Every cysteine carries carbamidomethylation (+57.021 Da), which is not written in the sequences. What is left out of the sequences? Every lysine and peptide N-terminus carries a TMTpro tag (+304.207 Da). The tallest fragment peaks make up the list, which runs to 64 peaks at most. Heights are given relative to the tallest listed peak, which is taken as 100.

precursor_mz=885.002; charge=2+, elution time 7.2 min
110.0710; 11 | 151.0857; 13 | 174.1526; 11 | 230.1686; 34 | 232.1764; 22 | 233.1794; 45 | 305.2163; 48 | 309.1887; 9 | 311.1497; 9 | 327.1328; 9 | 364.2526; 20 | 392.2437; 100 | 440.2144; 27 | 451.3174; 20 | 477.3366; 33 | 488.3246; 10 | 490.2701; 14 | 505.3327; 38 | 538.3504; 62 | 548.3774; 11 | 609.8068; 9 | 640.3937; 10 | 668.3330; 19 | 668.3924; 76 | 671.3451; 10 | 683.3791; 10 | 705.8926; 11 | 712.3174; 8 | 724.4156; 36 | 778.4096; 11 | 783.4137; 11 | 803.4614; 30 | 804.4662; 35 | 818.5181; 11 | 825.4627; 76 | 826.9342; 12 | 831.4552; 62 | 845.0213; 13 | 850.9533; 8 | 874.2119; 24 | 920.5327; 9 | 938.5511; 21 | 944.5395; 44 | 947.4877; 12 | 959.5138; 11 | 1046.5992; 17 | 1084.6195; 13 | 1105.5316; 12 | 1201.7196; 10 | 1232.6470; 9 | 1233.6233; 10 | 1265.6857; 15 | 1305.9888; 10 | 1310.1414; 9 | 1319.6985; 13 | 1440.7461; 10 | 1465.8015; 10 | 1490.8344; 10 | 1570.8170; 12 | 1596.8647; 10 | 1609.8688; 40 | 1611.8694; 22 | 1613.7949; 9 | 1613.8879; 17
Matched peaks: 451.3174 [y1], 538.3504 [y2], 724.4156 [y4], 825.4627 [y5], 938.5511 [y6], 392.2437 [b1], 505.3327 [b2], 668.3924 [b3], 831.4552 [b4], 944.5395 [b5], 920.5327 [y6-H2O], 364.2526 [a1], 477.3366 [a2], 640.3937 [a3], 803.4614 [a4], 327.1328 [internal-YY], 440.2144 [internal-IYY], 305.2163 [whole tag]
Proposed peptide: SIYYITGESK - 0.99
Chemical formula: C69[13C]14H131N13[15N]4O24; Calculated monoisotopic mass: 1767.9904 Da; Backbone bonds with an ion: 8 of 9

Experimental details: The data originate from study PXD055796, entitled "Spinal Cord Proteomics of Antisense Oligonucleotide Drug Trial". Sample species: Homo sapiens. Conditions of this sample: run type: fraction series; material: spinal cord tissue; extract: high-pH reversed-phase peptide fraction; fraction: 05. Protease: trypsin. These are HCD spectra acquired on Orbitrap Astral.